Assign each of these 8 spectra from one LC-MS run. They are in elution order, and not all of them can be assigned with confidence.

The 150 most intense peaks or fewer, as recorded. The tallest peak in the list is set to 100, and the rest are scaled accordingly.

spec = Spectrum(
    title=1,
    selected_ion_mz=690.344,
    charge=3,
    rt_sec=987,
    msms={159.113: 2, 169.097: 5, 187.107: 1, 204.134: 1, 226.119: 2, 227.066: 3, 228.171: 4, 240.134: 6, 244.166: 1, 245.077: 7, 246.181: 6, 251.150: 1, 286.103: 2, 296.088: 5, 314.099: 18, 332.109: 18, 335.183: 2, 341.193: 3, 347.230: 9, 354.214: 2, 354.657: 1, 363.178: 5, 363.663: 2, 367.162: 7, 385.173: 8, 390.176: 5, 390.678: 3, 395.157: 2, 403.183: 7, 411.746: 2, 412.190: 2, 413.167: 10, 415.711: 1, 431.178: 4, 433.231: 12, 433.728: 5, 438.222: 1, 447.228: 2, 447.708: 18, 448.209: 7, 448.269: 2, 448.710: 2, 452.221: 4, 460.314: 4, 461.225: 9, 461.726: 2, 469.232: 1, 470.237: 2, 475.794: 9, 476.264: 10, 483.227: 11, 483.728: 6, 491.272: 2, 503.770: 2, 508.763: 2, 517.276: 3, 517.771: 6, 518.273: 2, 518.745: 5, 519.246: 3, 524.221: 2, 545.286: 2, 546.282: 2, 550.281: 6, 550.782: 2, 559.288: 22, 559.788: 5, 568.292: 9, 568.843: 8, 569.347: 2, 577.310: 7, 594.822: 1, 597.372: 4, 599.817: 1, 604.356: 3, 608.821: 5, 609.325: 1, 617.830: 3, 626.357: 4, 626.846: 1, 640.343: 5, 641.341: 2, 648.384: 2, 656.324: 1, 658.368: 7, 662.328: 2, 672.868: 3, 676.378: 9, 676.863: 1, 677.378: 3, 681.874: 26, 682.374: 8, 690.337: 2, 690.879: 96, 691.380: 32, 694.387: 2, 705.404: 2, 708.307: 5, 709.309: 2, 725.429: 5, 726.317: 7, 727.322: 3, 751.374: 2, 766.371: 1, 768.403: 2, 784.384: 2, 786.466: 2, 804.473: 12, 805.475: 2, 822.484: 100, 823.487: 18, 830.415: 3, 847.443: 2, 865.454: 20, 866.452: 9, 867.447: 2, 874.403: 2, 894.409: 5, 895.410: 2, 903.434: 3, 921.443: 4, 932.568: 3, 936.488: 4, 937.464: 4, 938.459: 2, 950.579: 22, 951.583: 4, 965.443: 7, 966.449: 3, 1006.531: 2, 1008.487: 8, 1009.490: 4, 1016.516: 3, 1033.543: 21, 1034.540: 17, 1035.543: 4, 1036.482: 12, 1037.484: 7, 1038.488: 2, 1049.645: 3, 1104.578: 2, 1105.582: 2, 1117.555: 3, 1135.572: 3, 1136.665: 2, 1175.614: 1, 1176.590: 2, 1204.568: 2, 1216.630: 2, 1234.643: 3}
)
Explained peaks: 204.134: y2 | 341.193: y3 | 470.237: y4 | 640.343: y6 | 768.403: y7 | 865.454: y8 | 433.231: y8^2 | 936.488: y9 | 1033.543: y10 | 517.276: y10^2 | 1104.578: y11 | 1175.614: y12 | 524.221: b4 | 726.317: b6 | 363.663: b6^2 | 412.190: b7^2 | 894.409: b8 | 447.708: b8^2 | 965.443: b9 | 483.227: b9^2 | 1036.482: b10 | 518.745: b10^2 | 1204.568: b12 | 187.107: y2-NH3 | 452.221: y4-H2O | 751.374: y7-NH3 | 847.443: y8-H2O | 1016.516: y10-NH3 | 508.763: y10-NH3^2 | 708.307: b6-H2O | 354.657: b6-H2O^2 | 403.183: b7-H2O^2 | 1008.487: a10 | 240.134: int PAA | 662.328: int PQGLEH | 448.209: b8^2 isotope | 448.710: b8^2 2nd isotope | 483.728: b9^2 isotope | 519.246: b10^2 isotope | 641.341: y6 isotope | 709.309: b6-H2O isotope | 727.322: b6 isotope | 866.452: y8 isotope | 895.410: b8 isotope | 966.449: b9 isotope | 1009.490: a10 isotope | 1034.540: y10 isotope | 1035.543: y10 2nd isotope | 1037.484: b10 isotope | 1038.488: b10 2nd isotope | 1105.582: y11 isotope
Proposed peptide: HRDDTTPAAAPAPQGLEHGK
Assignment confidence: near certain
Probable second peptide in the scan: EDSVKPGAHLTVK [z=2] - 245.077: b2 | 246.181: y2 | 332.109: b3 | 347.230: y3 | 431.178: b4 | 460.314: y4 | 597.372: y5 | 656.324: b6 | 725.429: y7 | 784.384: b8 | 822.484: y8 | 921.443: b9 | 950.579: y9 | 1049.645: y10 | 1135.572: b11 | 1234.643: b12

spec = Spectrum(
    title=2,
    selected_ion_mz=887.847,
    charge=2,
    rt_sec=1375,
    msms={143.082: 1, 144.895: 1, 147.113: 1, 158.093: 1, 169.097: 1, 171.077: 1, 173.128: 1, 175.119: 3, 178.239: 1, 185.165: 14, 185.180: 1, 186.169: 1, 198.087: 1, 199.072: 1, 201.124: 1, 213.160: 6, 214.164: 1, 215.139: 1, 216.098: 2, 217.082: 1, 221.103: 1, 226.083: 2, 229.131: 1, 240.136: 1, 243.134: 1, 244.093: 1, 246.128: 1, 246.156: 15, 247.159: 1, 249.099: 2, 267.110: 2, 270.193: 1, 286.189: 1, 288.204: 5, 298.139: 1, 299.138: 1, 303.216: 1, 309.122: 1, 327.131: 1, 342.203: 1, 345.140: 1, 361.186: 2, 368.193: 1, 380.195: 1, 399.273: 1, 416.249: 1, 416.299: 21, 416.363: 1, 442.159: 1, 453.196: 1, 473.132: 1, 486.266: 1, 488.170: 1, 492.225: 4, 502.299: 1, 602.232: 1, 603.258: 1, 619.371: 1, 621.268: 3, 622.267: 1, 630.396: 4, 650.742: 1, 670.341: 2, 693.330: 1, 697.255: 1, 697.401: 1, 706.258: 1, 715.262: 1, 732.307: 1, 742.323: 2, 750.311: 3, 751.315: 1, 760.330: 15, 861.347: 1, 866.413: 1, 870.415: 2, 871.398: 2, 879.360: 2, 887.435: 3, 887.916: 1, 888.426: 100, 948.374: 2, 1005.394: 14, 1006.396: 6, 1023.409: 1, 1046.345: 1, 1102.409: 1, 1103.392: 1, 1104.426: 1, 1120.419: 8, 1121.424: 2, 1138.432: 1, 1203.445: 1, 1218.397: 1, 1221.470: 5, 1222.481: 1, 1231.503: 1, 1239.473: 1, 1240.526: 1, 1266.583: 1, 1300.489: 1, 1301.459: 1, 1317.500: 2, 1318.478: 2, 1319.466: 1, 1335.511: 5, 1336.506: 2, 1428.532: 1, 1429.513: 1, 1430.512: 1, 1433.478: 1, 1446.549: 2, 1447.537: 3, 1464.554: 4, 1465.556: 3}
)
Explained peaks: 175.119: y1 | 246.156: y2 | 361.186: y3 | 492.225: y4 | 621.268: y5 | 750.311: y6 | 879.360: y7 | 1046.345: y8 | 1218.397: y10 | 1433.478: y12 | 213.160: b2 | 342.203: b3 | 158.093: y1-NH3 | 229.131: y2-NH3 | 603.258: y5-H2O | 732.307: y6-H2O | 861.347: y7-H2O | 948.374: y8-H3PO4 | 1005.394: y9-H3PO4 | 1120.419: y10-H3PO4 | 1221.470: y11-H3PO4 | 1335.511: y12-H3PO4 | 1464.554: y13-H3PO4 | 185.165: a2 | 198.087: int NT-H2O | 199.072: int TD-H2O | 215.139: int IE-CO | 216.098: int NT | 217.082: int TD | 226.083: int EN-H2O | 243.134: int IE | 244.093: int EN | 327.131: int ENT-H2O | 345.140: int ENT | 186.169: a2 isotope | 214.164: b2 isotope | 247.159: y2 isotope | 622.267: y5 isotope | 751.315: y6 isotope | 1006.396: y9-H3PO4 isotope | 1121.424: y10-H3PO4 isotope | 1222.481: y11-H3PO4 isotope | 1336.506: y12-H3PO4 isotope | 1465.556: y13-H3PO4 isotope
Proposed peptide: VIENTDGS[Phospho]EEEMDAR
Assignment confidence: near certain

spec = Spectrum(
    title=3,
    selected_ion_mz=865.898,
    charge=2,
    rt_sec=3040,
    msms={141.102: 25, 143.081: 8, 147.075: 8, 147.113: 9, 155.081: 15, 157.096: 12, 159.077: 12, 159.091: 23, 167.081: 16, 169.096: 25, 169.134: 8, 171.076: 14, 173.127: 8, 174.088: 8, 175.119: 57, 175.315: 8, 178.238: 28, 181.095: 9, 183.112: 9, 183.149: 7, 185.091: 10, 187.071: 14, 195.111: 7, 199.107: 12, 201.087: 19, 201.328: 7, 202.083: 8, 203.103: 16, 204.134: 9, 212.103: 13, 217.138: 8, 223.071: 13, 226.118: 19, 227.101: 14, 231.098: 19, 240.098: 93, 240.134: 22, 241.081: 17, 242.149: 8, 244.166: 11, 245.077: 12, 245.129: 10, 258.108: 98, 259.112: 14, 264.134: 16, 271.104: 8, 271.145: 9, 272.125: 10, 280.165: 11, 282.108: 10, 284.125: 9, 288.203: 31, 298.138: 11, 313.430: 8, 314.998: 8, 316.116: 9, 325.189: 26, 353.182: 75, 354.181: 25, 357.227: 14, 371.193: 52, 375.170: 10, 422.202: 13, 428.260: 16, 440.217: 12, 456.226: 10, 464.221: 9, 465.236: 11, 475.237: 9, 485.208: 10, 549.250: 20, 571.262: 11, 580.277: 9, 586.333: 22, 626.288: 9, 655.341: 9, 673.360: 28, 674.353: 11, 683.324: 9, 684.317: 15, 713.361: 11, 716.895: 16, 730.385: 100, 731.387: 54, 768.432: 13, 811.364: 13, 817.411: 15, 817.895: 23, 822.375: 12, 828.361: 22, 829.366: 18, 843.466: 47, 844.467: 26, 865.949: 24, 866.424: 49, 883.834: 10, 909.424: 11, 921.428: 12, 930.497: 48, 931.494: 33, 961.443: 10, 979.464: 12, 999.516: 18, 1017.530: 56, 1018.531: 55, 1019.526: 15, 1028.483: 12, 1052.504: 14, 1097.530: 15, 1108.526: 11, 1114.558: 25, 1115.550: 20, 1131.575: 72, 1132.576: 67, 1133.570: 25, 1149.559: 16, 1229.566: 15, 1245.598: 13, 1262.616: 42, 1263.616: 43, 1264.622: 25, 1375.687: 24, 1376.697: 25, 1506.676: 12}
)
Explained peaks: 175.119: y1 | 288.203: y2 | 684.317: y6 | 828.361: y8 | 1028.483: y10 | 1229.566: y12 | 258.108: b2 | 371.193: b3 | 357.227: y3-H3PO4 | 428.260: y4-H3PO4 | 586.333: y6-H3PO4 | 673.360: y7-H3PO4 | 730.385: y8-H3PO4 | 843.466: y9-H3PO4 | 930.497: y10-H3PO4 | 1017.530: y11-H3PO4 | 549.250: y11-H2O^2 | 1131.575: y12-H3PO4 | 1262.616: y13-H3PO4 | 1375.687: y14-H3PO4 | 240.098: b2-H2O | 241.081: b2-NH3 | 353.182: b3-H2O | 485.208: b4-NH3 | 159.077: int GT | 174.088: int NS-CO | 202.083: int NS | 242.149: int QL | 259.112: b2 isotope | 731.387: y8-H3PO4 isotope | 829.366: y8 isotope | 844.467: y9-H3PO4 isotope | 931.494: y10-H3PO4 isotope | 1018.531: y11-H3PO4 isotope | 1019.526: y11-H3PO4 2nd isotope | 1132.576: y12-H3PO4 isotope | 1133.570: y12-H3PO4 2nd isotope | 1263.616: y13-H3PO4 isotope | 1264.622: y13-H3PO4 2nd isotope | 1376.697: y14-H3PO4 isotope
Proposed peptide: EQLMNSSLGSGTAS[Phospho]LR
Assignment confidence: near certain

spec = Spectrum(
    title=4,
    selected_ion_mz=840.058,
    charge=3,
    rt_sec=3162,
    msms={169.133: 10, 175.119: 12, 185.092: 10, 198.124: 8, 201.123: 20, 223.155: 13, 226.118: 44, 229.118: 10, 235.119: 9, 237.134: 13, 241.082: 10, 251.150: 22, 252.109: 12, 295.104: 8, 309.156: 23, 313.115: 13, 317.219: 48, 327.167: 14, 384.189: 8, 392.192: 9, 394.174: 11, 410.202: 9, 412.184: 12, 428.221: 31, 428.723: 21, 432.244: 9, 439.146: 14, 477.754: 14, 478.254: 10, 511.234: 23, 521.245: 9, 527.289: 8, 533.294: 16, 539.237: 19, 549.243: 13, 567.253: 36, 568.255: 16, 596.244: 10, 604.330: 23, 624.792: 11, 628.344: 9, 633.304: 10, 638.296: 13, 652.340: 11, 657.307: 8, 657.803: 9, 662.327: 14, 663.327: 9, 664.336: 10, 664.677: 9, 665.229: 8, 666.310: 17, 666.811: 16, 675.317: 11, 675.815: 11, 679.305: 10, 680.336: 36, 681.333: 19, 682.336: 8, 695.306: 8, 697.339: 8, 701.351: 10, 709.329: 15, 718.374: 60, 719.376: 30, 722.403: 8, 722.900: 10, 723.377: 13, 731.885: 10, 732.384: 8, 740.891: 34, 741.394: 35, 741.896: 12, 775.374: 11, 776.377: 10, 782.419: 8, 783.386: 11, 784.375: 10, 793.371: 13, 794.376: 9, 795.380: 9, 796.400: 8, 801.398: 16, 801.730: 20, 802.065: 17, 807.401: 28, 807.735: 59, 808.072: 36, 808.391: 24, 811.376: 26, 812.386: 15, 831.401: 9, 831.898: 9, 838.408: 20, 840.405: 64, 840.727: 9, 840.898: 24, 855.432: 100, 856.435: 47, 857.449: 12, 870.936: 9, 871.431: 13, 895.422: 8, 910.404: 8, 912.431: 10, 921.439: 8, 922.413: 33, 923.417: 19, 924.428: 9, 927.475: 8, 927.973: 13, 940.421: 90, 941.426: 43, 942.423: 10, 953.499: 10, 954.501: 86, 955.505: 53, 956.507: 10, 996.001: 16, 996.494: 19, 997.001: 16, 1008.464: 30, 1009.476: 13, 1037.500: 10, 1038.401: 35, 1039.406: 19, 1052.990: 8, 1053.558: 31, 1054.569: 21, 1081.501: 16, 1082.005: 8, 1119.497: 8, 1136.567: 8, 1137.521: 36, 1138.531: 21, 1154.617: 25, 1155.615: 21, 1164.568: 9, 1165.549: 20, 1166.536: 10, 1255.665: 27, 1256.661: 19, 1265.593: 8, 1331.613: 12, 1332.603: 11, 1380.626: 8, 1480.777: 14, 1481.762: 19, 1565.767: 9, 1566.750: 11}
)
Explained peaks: 317.219: y3 | 432.244: y4 | 533.294: y5 | 604.330: y6 | 718.374: y7 | 855.432: y8 | 428.221: y8^2 | 954.501: y9 | 477.754: y9^2 | 527.289: y10^2 | 1154.617: y11 | 1255.665: y12 | 1480.777: y14 | 740.891: y14^2 | 870.936: y16^2 | 927.475: y17^2 | 996.001: y18^2 | 665.229: b6 | 1038.401: b9 | 701.351: y7-NH3 | 838.408: y8-NH3 | 731.885: y14-H2O^2 | 796.400: y15-H2O^2 | 567.253: b6-H3PO4 | 680.336: b7-H3PO4 | 811.376: b8-H3PO4 | 940.421: b9-H3PO4 | 1565.767: b15-H3PO4 | 783.386: b15-H3PO4^2 | 807.401: precursor-H3PO4^3 | 198.124: int PQ-CO | 201.123: int TV | 223.155: int HL-CO | 226.118: int PQ | 237.134: int VH | 251.150: int HL | 252.109: int HN | 309.156: int PQT-H2O | 327.167: int PQT | 511.234: int HLME | 428.723: y8^2 isotope | 478.254: y9^2 isotope | 568.255: b6-H3PO4 isotope | 681.333: b7-H3PO4 isotope | 682.336: b7-H3PO4 2nd isotope | 719.376: y7 isotope | 732.384: y14-H2O^2 isotope | 741.394: y14^2 isotope | 741.896: y14^2 2nd isotope | 807.735: precursor-H3PO4^3 isotope | 808.072: precursor-H3PO4^3 2nd isotope | 812.386: b8-H3PO4 isotope | 856.435: y8 isotope | 871.431: y16^2 isotope | 927.973: y17^2 isotope | 941.426: b9-H3PO4 isotope | 942.423: b9-H3PO4 2nd isotope | 955.505: y9 isotope | 956.507: y9 2nd isotope | 996.494: y18^2 isotope | 997.001: y18^2 2nd isotope | 1039.406: b9 isotope | 1155.615: y11 isotope | 1256.661: y12 isotope
Proposed peptide: S[Phospho]SSSVHLMEPQTTVVHNATDGIK
Assignment confidence: toss-up
Runners-up: SS[Phospho]SSVHLMEPQTTVVHNATDGIK - long shot; SSS[Phospho]SVHLMEPQTTVVHNATDGIK - long shot; SSSS[Phospho]VHLMEPQTTVVHNATDGIK - long shot
The doubt is over which residue is modified.

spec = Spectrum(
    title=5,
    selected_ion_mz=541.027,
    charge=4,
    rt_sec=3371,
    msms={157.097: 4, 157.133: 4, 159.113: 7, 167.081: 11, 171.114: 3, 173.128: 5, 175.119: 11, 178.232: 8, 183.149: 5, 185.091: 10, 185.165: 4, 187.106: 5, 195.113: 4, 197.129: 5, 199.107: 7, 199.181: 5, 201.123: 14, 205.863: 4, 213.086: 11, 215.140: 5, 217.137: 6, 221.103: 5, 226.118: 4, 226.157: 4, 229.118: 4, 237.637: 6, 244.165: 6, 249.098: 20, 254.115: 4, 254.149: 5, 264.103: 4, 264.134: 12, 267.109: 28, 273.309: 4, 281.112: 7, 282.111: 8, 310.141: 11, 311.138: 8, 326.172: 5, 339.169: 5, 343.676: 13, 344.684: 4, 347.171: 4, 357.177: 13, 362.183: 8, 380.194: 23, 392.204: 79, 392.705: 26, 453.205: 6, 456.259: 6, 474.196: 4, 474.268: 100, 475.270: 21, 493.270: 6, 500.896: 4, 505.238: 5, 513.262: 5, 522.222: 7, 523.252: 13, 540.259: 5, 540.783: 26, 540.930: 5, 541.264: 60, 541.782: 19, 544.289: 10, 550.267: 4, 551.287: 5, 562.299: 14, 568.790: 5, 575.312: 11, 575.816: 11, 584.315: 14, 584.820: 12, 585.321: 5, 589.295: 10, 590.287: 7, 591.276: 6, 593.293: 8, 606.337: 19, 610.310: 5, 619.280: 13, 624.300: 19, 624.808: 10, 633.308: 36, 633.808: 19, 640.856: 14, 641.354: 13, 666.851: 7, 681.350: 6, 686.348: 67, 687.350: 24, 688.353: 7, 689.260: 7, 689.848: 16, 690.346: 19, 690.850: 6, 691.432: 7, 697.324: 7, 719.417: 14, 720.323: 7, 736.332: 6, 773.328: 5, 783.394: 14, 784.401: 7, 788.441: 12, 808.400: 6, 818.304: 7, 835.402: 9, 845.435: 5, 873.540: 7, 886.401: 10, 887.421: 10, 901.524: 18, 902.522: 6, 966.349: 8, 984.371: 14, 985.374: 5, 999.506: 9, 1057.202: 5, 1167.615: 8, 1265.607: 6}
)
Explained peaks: 175.119: y1 | 474.268: y4 | 237.637: y4^2 | 589.295: y5 | 686.348: y6 | 343.676: y6^2 | 783.394: y7 | 392.204: y7^2 | 267.109: b2 | 380.194: b3 | 1265.607: b11 | 633.308: b11^2 | 689.848: b12^2 | 456.259: y4-H2O | 249.098: b2-H2O | 362.183: b3-H2O | 562.299: b5-H3PO4 | 584.315: b11-H3PO4^2 | 624.300: b11-H2O^2 | 640.856: b12-H3PO4^2 | 835.402: b15-H2O^2 | 157.097: int SP-CO | 167.081: int SP-H2O | 171.114: int PT-CO | 185.091: int SP | 195.113: int PP | 199.107: int PT | 213.086: int PD | 310.141: int PPD | 606.337: int PPRSPA | 392.705: y7^2 isotope | 475.270: y4 isotope | 584.820: b11-H3PO4^2 isotope | 585.321: b11-H3PO4^2 2nd isotope | 633.808: b11^2 isotope | 641.354: b12-H3PO4^2 isotope | 687.350: y6 isotope | 688.353: y6 2nd isotope | 690.346: b12^2 isotope | 690.850: b12^2 2nd isotope | 784.401: y7 isotope
Proposed peptide: EHLLS[Phospho]PPRSPALPPDPTTR
Assignment confidence: likely
Runners-up: EHLLSPPRS[Phospho]PALPPDPTTR - long shot
The doubt is over which residue is modified.

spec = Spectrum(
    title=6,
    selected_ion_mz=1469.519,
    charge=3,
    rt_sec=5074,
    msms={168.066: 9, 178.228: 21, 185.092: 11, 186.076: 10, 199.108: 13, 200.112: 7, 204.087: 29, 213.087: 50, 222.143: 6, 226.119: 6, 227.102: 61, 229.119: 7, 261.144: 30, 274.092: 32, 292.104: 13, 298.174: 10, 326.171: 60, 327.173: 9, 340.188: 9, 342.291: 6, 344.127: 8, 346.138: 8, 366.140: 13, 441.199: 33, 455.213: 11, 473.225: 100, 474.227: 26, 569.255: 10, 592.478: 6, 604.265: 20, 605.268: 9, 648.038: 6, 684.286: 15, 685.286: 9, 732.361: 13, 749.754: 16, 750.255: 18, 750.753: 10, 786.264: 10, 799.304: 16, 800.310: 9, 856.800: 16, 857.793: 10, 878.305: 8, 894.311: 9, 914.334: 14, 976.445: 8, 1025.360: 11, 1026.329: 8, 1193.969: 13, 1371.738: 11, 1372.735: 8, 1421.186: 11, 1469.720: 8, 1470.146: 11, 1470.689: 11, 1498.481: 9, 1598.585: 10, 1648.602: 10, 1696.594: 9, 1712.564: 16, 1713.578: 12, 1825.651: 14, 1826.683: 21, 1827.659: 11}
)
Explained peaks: 261.144: y2 | 473.225: y4 | 604.265: y5 | 732.361: y6 | 976.445: y8 | 894.311: b7 | 1025.360: b8 | 1498.481: b13 | 749.754: b13^2 | 1712.564: b15 | 856.800: b15^2 | 1825.651: b16 | 455.213: y4-H2O | 346.138: b3-H2O | 326.171: int DLP | 340.188: int LPE | 344.127: int MPD | 441.199: int PEVD | 569.255: int PEVDGA | 327.173: int DLP isotope | 474.227: y4 isotope | 605.268: y5 isotope | 750.255: b13^2 isotope | 750.753: b13^2 2nd isotope | 1713.578: b15 isotope
Proposed peptide: FSEMM[Oxidation]DHMGGDEDVDLPEVDGADDDS[Phospho]QDS[Phospho]DDEKMPDLE
Assignment confidence: toss-up
Runners-up: FSEM[Oxidation]MDHMGGDEDVDLPEVDGADDDS[Phospho]QDS[Phospho]DDEKMPDLE - toss-up; FSEMMDHM[Oxidation]GGDEDVDLPEVDGADDDS[Phospho]QDS[Phospho]DDEKMPDLE - long shot
The doubt is over which residue is modified.

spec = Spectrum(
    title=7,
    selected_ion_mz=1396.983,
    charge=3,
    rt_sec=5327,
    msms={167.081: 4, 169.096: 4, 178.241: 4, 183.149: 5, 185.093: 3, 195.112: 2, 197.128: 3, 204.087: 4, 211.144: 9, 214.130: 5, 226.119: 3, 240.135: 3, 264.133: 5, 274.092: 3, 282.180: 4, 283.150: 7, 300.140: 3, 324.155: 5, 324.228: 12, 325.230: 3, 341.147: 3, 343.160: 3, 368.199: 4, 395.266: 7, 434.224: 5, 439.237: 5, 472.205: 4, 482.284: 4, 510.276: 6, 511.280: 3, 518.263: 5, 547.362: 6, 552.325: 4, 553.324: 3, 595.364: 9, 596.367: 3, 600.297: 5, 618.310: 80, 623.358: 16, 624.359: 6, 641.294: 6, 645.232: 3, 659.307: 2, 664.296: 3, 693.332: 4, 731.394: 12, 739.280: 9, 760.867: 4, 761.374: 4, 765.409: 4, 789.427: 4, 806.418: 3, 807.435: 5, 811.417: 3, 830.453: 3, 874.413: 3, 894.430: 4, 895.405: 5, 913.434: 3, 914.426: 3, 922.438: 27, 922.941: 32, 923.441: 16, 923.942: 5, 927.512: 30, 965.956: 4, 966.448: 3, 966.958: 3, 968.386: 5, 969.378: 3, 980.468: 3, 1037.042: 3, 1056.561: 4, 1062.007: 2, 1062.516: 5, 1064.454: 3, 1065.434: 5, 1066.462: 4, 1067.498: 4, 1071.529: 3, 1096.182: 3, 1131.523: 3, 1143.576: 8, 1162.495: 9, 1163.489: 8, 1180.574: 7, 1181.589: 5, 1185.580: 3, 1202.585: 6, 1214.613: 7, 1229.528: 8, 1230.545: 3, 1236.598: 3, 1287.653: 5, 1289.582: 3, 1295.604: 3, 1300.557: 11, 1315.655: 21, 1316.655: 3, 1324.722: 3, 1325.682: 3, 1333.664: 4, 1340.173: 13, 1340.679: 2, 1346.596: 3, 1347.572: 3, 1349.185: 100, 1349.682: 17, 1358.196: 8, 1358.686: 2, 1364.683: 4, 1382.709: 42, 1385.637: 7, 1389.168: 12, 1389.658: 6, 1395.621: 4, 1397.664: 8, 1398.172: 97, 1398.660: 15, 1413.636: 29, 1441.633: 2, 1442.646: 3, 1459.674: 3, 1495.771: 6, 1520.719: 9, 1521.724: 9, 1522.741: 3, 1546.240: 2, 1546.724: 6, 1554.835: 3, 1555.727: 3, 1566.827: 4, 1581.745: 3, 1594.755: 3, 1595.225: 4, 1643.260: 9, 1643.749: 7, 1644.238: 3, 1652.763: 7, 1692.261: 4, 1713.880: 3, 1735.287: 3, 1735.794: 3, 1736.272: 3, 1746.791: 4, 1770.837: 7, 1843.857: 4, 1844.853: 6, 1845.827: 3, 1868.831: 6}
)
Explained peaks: 693.332: y5 | 806.418: y6 | 980.468: y8 | 1067.498: y9 | 1180.574: y10 | 1295.604: y11 | 1520.719: y13 | 760.867: y13^2 | 1746.791: y15 | 1843.857: y16 | 922.438: y16^2 | 965.956: y17^2 | 1735.287: y31^2 | 169.096: b2 | 300.140: b3 | 510.276: b5 | 623.358: b6 | 807.435: b8 | 1324.722: b13 | 913.434: y16-H2O^2 | 1062.007: y19-H2O^2 | 1062.516: y19-NH3^2 | 789.427: b8-H2O | 595.364: a6 | 511.280: b5 isotope | 596.367: a6 isotope | 624.359: b6 isotope | 761.374: y13^2 isotope | 922.941: y16^2 isotope | 923.441: y16^2 2nd isotope | 923.942: y16^2 3rd isotope | 1521.724: y13 isotope | 1735.794: y31^2 isotope | 1844.853: y16 isotope
Proposed peptide: APMPLLPSPPPPEPESS[Phospho]EDPISPPEPQDLSSSIC[Carbamidomethyl]KEEK
Assignment confidence: long shot
Runners-up: APMPLLPSPPPPEPES[Phospho]SEDPISPPEPQDLSSSIC[Carbamidomethyl]KEEK - long shot; APMPLLPSPPPPEPESSEDPIS[Phospho]PPEPQDLSSSIC[Carbamidomethyl]KEEK - long shot; APMPLLPS[Phospho]PPPPEPESSEDPISPPEPQDLSSSIC[Carbamidomethyl]KEEK - long shot
The doubt is over which residue is modified.

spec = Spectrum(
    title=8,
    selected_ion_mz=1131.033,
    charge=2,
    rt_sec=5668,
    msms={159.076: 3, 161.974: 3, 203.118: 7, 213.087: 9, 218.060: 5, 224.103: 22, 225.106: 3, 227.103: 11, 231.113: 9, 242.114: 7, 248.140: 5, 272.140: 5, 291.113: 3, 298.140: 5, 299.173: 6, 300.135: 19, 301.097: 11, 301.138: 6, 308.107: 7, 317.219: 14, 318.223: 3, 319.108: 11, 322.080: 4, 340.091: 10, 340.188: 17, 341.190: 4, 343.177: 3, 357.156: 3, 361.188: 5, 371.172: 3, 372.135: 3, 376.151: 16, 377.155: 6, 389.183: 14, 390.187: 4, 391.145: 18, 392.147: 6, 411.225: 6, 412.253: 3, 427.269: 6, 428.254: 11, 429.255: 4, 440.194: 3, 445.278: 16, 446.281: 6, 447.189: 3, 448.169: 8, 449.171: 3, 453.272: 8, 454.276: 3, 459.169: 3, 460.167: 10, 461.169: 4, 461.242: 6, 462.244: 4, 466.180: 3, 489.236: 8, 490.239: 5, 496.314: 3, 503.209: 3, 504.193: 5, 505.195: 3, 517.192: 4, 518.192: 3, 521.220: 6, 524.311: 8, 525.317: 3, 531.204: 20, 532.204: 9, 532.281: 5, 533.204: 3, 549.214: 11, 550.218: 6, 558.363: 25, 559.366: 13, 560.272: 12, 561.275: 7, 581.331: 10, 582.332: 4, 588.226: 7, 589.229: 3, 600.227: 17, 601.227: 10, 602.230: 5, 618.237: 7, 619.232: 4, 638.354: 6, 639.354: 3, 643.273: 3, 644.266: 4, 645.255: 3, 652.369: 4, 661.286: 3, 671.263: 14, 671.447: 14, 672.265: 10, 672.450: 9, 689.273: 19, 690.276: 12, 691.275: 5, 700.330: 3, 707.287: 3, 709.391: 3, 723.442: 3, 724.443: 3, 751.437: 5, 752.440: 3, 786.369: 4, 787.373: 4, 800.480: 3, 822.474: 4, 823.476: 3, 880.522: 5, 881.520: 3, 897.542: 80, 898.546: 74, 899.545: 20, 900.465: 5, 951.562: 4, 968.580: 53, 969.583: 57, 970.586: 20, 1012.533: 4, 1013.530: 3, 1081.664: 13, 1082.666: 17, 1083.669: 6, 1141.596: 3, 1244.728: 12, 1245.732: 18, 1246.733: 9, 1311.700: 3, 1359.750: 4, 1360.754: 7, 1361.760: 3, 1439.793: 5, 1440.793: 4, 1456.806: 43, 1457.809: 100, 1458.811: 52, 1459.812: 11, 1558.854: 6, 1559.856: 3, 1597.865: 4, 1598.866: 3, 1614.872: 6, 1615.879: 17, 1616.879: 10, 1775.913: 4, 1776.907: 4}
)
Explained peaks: 317.219: y3 | 445.278: y4 | 558.363: y5 | 671.447: y6 | 897.542: y8 | 968.580: y9 | 1081.664: y10 | 1244.728: y11 | 1359.750: y12 | 1456.806: y13 | 1614.872: y15 | 159.076: b2 | 340.091: b3 | 427.269: y4-H2O | 428.254: y4-NH3 | 880.522: y8-NH3 | 1439.793: y13-NH3 | 242.114: b3-H3PO4 | 322.080: b3-H2O | 389.183: b4-H3PO4 | 549.214: b5-H3PO4 | 707.287: b7-H3PO4 | 298.140: int APE | 299.173: int LQG | 301.097: int C[Carbamidomethyl]GT-H2O | 319.108: int C[Carbamidomethyl]GT | 340.188: int PEI | 376.151: int PDY | 411.225: int IAPE | 412.253: int ILQG | 453.272: int PEIL | 466.180: int FC[Carbamidomethyl]GT | 489.236: int PDYI | 560.272: int PDYIA | 581.331: int PEILQ | 638.354: int PEILQG | 318.223: y3 isotope | 341.190: int PEI isotope | 377.155: int PDY isotope | 390.187: b4-H3PO4 isotope | 429.255: y4-NH3 isotope | 446.281: y4 isotope | 454.276: int PEIL isotope | 490.239: int PDYI isotope | 550.218: b5-H3PO4 isotope | 559.366: y5 isotope | 561.275: int PDYIA isotope | 582.332: int PEILQ isotope | 639.354: int PEILQG isotope | 672.450: y6 isotope | 881.520: y8-NH3 isotope | 898.546: y8 isotope | 899.545: y8 2nd isotope | 969.583: y9 isotope | 970.586: y9 2nd isotope | 1082.666: y10 isotope | 1083.669: y10 2nd isotope | 1440.793: y13-NH3 isotope
Proposed peptide: AST[Phospho]FC[Carbamidomethyl]GTPDYIAPEILQGLK
Assignment confidence: very likely
Runners-up: AS[Phospho]TFC[Carbamidomethyl]GTPDYIAPEILQGLK - long shot
The doubt is over which residue is modified.

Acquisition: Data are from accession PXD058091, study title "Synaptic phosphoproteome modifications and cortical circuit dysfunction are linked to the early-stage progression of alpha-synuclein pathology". Source species: Mus musculus. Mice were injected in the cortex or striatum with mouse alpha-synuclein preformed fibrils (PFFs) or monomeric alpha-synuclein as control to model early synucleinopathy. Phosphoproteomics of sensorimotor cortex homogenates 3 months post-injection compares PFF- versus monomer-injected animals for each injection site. The sample: strain: C57; material: sensorimotor cortex homogenate; treatment: alpha-synuclein preformed fibrils; time: 3 months post-injection; extract: phosphopeptide enrichment (PolyMAC). The protease used was trypsin. Recorded with HCD fragmentation (instrument: Orbitrap Fusion Lumos).